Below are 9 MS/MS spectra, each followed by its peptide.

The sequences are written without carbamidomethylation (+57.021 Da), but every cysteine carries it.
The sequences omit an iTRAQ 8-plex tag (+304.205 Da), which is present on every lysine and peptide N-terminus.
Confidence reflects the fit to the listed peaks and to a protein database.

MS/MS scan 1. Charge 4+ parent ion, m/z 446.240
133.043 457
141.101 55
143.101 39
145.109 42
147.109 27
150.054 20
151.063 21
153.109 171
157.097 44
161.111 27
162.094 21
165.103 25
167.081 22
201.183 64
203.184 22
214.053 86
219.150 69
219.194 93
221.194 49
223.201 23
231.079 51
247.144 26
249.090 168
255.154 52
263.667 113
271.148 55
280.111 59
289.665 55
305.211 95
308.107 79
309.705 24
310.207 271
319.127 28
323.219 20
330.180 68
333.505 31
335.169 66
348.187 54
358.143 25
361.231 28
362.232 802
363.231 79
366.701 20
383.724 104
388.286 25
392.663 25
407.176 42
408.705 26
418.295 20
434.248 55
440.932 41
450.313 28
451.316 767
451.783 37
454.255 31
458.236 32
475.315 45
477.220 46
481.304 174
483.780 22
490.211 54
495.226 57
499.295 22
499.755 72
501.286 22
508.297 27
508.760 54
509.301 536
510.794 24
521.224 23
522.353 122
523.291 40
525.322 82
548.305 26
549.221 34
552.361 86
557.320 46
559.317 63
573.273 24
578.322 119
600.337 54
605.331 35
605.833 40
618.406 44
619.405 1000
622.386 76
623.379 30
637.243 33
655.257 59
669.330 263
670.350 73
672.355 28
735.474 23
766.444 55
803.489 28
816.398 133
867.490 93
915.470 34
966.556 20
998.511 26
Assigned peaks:
imm. C(cam): 133.043
int FV-CO: 219.150
int TM(ox)-H2O: 231.079
int FV: 247.144
int TM(ox): 249.090
int FC-CO: 280.111
tag ion: 305.211
int FC: 308.107
y3^2: 310.207
b1: 362.232
y4^2: 383.724
int CFV: 407.176
y5^2: 434.248
y1: 451.316
y6-CH4SO^2: 451.783
a2: 481.304
y6^2: 483.780
int FVTM(ox): 495.226
b2: 509.301
y2: 522.353
y7-H2O^2: 548.305
y7^2: 557.320
y3: 619.405
b3: 669.330
y4: 766.444
y5-CH4SO: 803.489
b4: 816.398
y5: 867.490
b5: 915.470
y6: 966.556
b6-H2O: 998.511
Leading candidate: GFCFVTM(ox)PAK
Est. probability: 0.99
Could also be: -
Molecular formula: C67[13C]14H128N18[15N]2O20S2
Matched intensity: 65%
Bonds covered: 9 of 9

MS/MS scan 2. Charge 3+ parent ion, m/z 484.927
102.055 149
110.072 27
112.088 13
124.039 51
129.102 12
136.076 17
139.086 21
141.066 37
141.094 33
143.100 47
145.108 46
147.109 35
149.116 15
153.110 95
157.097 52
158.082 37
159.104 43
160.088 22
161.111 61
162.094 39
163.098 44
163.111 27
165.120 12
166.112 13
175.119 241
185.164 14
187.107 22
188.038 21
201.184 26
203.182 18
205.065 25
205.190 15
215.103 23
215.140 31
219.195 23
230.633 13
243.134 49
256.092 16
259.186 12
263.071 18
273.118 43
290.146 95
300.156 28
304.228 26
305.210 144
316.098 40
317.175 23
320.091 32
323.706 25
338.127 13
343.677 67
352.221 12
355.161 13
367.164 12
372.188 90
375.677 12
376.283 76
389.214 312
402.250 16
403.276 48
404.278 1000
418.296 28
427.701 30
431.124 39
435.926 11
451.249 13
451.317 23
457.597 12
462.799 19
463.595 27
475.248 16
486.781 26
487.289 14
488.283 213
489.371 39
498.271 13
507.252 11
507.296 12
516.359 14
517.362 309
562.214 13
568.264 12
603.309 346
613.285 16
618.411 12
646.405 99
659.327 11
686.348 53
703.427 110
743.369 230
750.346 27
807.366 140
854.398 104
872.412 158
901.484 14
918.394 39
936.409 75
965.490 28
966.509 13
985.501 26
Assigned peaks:
imm. E: 102.055
imm. R-NH3: 112.088
y1: 175.119
int DV-CO: 187.107
int GM(ox): 205.065
int DV: 215.103
int IE-CO: 215.140
int IE: 243.134
int M(ox)D: 263.071
y2-NH3: 273.118
y2: 290.146
int IEG: 300.156
tag ion: 305.210
int GM(ox)D: 320.091
y6-CH4SO^2: 343.677
y6-NH3^2: 367.164
y3-NH3: 372.188
y6^2: 375.677
a1: 376.283
y3: 389.214
b1: 404.278
parent-CH4SO^3: 463.595
y4: 488.283
a2: 489.371
b2: 517.362
y5: 603.309
a3: 618.411
b3: 646.405
y6-CH4SO: 686.348
b4: 703.427
y7-CH4SO: 743.369
y6: 750.346
y7: 807.366
y8-CH4SO: 872.412
y8-H2O: 918.394
y8: 936.409
b6: 965.490
y9-CH4SO: 985.501
Leading candidate: VIEGM(ox)DVVDR
Est. probability: 0.99
Could also be: -
Molecular formula: C54[13C]7H105N16[15N]O21S
Matched intensity: 73%
Bonds covered: 9 of 9

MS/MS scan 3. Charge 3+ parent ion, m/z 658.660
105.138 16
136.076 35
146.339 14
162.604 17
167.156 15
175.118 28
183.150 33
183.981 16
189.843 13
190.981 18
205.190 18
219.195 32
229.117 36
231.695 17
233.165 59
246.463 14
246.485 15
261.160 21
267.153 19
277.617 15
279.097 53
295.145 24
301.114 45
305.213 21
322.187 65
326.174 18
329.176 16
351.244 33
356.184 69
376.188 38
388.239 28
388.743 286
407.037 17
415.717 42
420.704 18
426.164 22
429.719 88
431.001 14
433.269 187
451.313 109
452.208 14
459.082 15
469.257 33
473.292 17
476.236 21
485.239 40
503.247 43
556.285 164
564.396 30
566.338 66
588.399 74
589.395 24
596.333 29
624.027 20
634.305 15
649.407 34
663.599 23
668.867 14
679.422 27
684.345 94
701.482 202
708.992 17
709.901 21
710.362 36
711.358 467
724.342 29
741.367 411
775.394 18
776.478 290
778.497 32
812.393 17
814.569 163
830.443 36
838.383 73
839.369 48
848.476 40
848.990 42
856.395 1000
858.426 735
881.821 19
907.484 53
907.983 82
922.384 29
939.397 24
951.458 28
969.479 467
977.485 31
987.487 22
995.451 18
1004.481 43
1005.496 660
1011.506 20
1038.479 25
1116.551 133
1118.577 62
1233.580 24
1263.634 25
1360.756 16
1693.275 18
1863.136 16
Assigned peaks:
imm. Y: 136.076
y1: 175.118
int ID: 229.117
int FI-CO: 233.165
int FI: 261.160
int YD: 279.097
int FF: 295.145
int DGQ: 301.114
tag ion: 305.213
y2: 322.187
int FID: 376.188
int YDF: 426.164
b1: 433.269
y3: 469.257
y8-H2O^2: 476.236
y8^2: 485.239
y4: 556.285
b2: 596.333
y5: 684.345
b3: 711.358
y6-NH3: 724.342
y6: 741.367
y7-H2O: 838.383
y7-NH3: 839.369
y7: 856.395
b4: 858.426
y8-H2O: 951.458
y8: 969.479
b5-H2O: 987.487
b5: 1005.496
y9: 1116.551
b6: 1118.577
Leading candidate: QYDFFIDGQSFFR
Est. probability: 0.99
Could also be: -
Molecular formula: C87[13C]7H128N21[15N]O25
Matched intensity: 65%
Bonds covered: 12 of 12

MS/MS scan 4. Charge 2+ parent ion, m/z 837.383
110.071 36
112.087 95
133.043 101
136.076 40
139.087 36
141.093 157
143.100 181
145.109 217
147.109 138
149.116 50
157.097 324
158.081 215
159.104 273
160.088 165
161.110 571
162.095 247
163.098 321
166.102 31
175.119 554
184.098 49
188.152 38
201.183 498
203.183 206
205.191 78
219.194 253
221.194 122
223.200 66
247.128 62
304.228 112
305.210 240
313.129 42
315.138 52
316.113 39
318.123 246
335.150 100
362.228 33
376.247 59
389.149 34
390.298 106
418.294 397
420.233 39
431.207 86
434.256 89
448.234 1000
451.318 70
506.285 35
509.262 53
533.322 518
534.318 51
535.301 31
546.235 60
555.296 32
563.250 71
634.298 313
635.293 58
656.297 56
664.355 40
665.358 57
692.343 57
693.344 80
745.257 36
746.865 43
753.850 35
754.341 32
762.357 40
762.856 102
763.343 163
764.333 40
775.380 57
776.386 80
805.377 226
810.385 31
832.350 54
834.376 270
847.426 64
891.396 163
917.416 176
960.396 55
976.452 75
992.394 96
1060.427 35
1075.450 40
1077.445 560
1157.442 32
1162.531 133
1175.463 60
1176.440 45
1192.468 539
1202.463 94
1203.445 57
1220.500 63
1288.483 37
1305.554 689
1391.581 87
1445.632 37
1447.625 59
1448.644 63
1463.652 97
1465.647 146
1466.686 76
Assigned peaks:
imm. R-NH3: 112.087
imm. C(cam): 133.043
y1: 175.119
tag ion: 305.210
int EAD: 316.113
y2-NH3: 318.123
y2: 335.150
int DLC: 389.149
a1: 390.298
b1: 418.294
y3-NH3: 431.207
y3: 448.234
b2: 533.322
y4-NH3: 546.235
y5: 634.298
a3: 665.358
b3: 693.344
y6: 763.343
b4-CH4SO: 776.386
y7: 834.376
b5-CH4SO: 847.426
y8-CH4SO: 917.416
y9-CH4SO: 1077.445
b8-CH4SO: 1162.531
y10-CH4SO: 1192.468
Leading candidate: IDCM(ox)AEADLCR
Est. probability: 0.99
Could also be: -
Molecular formula: C59[13C]7H112N19[15N]O24S3
Matched intensity: 42%
Bonds covered: 9 of 10

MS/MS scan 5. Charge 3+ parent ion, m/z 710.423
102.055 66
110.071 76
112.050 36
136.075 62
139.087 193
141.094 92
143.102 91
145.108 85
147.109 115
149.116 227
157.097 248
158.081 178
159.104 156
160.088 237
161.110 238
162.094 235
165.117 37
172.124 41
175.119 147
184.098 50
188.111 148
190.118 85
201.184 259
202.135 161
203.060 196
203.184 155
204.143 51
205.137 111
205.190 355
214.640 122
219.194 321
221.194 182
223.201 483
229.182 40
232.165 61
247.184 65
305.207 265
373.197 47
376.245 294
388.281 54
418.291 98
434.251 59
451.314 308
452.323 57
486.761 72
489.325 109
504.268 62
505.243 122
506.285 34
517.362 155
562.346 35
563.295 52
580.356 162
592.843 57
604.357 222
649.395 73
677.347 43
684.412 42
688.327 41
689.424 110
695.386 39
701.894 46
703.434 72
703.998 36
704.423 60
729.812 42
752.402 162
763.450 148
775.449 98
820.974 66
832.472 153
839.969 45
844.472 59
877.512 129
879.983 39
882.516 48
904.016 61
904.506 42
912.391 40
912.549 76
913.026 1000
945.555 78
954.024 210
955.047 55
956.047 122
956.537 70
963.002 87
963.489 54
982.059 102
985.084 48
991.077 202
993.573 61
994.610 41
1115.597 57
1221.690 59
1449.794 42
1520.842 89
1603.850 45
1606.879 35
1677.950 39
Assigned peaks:
imm. E: 102.055
b1: 376.245
y1: 451.314
b2: 489.325
y2-H2O: 562.346
y2: 580.356
y5^2: 592.843
b3: 604.357
y6^2: 649.395
b7^2: 689.424
y3: 695.386
b4: 703.434
parent-H2O^3: 704.423
y4: 752.402
y8^2: 763.450
b9^2: 775.449
y9^2: 820.974
b5: 832.472
b10^2: 839.969
y10^2: 877.512
b6: 945.555
Leading candidate: AIDVELKGDEK
Est. probability: 0.99
Could also be: -
Molecular formula: C73[13C]21H161N22[15N]3O29
Matched intensity: 21%
Bonds covered: 10 of 10

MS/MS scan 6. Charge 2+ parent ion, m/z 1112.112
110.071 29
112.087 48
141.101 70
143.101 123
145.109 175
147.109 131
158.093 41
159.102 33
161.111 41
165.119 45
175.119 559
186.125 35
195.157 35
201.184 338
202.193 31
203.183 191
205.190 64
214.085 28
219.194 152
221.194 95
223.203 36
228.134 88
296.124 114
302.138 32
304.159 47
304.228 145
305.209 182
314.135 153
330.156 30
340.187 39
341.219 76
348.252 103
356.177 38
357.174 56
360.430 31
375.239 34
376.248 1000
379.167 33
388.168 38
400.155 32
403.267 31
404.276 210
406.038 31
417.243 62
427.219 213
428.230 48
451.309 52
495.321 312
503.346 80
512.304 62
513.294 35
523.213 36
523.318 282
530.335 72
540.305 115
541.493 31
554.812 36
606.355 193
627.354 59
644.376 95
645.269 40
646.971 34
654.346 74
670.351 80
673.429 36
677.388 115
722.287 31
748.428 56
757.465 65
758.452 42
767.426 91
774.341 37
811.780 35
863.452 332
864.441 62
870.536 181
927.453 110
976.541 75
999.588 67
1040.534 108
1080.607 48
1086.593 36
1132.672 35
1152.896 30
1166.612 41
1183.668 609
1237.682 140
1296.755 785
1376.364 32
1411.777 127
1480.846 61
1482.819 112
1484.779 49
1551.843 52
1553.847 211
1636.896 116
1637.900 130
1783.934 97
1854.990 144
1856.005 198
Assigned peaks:
imm. R-NH3: 112.087
y1-NH3: 158.093
y1: 175.119
int IN: 228.134
int PSE-H2O: 296.124
y2: 304.159
int PSE: 314.135
int LIN: 341.219
a1: 348.252
b1: 376.248
y3: 417.243
int LPSE: 427.219
a2: 495.321
y4-NH3: 513.294
b2: 523.318
y4: 530.335
int PSELI: 540.305
b3-CH4SO: 606.355
y5-NH3: 627.354
y5: 644.376
int PSELIN: 654.346
b3: 670.351
b4-CH4SO: 677.388
b5-CH4SO: 748.428
y6: 757.465
b6-CH4SO: 863.452
y7: 870.536
b6: 927.453
b7-CH4SO: 976.541
y8: 999.588
b7: 1040.534
y10: 1183.668
y11: 1296.755
y12: 1411.777
y13: 1482.819
y14: 1553.847
y15-CH4SO: 1636.896
y15-CH4SO M+1: 1637.900
Leading candidate: AFM(ox)AADLPSELINLLER
Est. probability: 0.99
Could also be: -
Molecular formula: C92[13C]7H163N24[15N]O30S
Matched intensity: 62%
Bonds covered: 15 of 16

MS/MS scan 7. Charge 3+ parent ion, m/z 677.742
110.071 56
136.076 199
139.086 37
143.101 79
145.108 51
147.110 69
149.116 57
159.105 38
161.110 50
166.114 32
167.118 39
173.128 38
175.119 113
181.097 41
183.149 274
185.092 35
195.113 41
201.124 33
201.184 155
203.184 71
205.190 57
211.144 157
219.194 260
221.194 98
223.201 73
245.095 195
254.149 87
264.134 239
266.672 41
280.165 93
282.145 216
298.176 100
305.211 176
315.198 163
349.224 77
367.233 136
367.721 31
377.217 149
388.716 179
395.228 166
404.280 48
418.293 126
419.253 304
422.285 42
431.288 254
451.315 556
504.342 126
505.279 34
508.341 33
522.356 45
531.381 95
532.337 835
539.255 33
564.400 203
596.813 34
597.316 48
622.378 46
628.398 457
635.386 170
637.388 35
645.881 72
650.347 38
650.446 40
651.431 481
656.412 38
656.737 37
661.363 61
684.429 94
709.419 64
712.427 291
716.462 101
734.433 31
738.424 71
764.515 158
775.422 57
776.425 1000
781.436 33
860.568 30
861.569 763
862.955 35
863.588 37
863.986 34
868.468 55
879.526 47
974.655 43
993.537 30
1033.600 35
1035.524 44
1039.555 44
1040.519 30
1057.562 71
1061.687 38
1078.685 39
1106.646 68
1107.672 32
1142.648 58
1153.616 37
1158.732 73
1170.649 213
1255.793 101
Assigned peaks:
int PP-CO: 167.118
int SL-CO: 173.128
int LP-CO: 183.149
int PS: 185.092
int PP: 195.113
int SL: 201.124
int LP: 211.144
int PM(ox): 245.095
int PPS-H2O: 264.134
int PSL-H2O: 280.165
int PPS: 282.145
int PSL: 298.176
tag ion: 305.211
int PPSL: 395.228
b1: 419.253
y5-H2O^2: 422.285
y5^2: 431.288
y1: 451.315
a2: 504.342
b2: 532.337
y2: 564.400
y9^2: 628.398
y3: 651.431
parent-CH4SO^3: 656.412
b4-CH4SO: 712.427
y4: 764.515
b4: 776.425
y5: 861.569
y6: 974.655
b7-H2O: 1039.555
b7: 1057.562
y7: 1061.687
b8-CH4SO: 1106.646
a8: 1142.648
b8-NH3: 1153.616
y8: 1158.732
b8: 1170.649
y9: 1255.793
Leading candidate: NLPM(ox)PPSLPLSLK
Est. probability: 0.99
Could also be: -
Molecular formula: C79[13C]14H159N21[15N]2O24S
Matched intensity: 65%
Bonds covered: 11 of 12

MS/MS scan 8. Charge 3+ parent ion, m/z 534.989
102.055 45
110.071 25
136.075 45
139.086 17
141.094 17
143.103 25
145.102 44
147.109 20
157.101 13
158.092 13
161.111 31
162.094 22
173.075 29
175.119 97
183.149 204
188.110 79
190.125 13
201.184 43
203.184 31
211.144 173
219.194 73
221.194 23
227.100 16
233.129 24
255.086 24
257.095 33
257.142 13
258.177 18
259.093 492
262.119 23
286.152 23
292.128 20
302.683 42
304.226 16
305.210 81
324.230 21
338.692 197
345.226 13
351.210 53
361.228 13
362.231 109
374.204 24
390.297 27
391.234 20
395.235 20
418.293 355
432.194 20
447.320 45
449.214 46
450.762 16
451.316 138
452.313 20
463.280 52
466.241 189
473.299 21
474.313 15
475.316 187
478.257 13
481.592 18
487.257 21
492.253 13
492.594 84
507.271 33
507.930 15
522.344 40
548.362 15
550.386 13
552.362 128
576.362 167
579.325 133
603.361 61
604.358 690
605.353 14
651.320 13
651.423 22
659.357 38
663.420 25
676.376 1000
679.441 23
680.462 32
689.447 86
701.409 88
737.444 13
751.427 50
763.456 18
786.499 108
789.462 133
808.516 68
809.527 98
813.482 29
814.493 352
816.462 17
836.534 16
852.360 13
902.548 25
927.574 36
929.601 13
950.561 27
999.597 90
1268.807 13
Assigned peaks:
imm. E: 102.055
imm. Y: 136.075
y1-NH3: 158.092
y1: 175.119
int PL-CO: 183.149
int PL: 211.144
int EP: 227.100
y2-NH3: 286.152
int YQ: 292.128
tag ion: 305.210
int PLL: 324.230
y5^2: 338.692
b1: 362.231
int PIY: 374.204
y6^2: 395.235
a2: 447.320
y3-NH3: 449.214
y3: 466.241
b2: 475.316
a3: 576.362
y4: 579.325
b3: 604.358
y5-NH3: 659.357
y5: 676.376
b4: 701.409
a5: 786.499
y6: 789.462
b5: 814.493
y7: 902.548
b6: 927.574
y8: 999.597
Leading candidate: GLEPLLPIYQR
Est. probability: 0.99
Could also be: -
Molecular formula: C68[13C]7H123N18[15N]O19
Matched intensity: 60%
Bonds covered: 9 of 10

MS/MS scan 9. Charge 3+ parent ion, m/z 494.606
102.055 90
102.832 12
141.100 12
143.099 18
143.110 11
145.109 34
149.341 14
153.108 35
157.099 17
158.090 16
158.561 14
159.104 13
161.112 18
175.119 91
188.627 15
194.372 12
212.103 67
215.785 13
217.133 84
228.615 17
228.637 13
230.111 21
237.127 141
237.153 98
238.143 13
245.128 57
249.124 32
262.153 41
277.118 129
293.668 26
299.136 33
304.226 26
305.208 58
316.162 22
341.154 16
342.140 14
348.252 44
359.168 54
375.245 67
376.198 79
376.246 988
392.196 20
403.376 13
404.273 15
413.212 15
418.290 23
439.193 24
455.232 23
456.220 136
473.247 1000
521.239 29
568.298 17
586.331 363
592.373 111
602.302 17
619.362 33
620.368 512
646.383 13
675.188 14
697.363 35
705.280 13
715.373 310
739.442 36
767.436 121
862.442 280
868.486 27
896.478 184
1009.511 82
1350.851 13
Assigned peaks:
imm. E: 102.055
y1-NH3: 158.090
y1: 175.119
int PN: 212.103
y4-NH3^2: 228.615
y4^2: 237.127
y2-NH3: 245.128
int FE-CO: 249.124
y2: 262.153
int FE: 277.118
y5^2: 293.668
int PNS: 299.136
a1: 348.252
y3-NH3: 359.168
y3: 376.198
b1: 376.246
int PFF: 392.196
y4-H2O: 455.232
y4-NH3: 456.220
y4: 473.247
int PFFE: 521.239
y5: 586.331
a3: 592.373
b3: 620.368
y6-H2O: 697.363
y6: 715.373
a4: 739.442
b4: 767.436
y7: 862.442
a5: 868.486
b5: 896.478
y8: 1009.511
Leading candidate: APFFELPNSR
Est. probability: 0.99
Could also be: -
Molecular formula: C62[13C]7H104N17[15N]O18
Matched intensity: 85%
Bonds covered: 9 of 9

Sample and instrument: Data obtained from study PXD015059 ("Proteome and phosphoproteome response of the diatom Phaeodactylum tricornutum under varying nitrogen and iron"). Sample organism: Phaeodactylum tricornutum. The diatom Phaeodactylum tricornutum was grown under varying iron levels over a diel cycle, or under short-term nitrogen changes with different nitrogen sources. The proteome and phosphoproteome were profiled with iTRAQ labelling to find phosphorylation changes tied to nutrient status. The digest was prepared with trypsin. The measurements were made on LTQ Orbitrap Velos.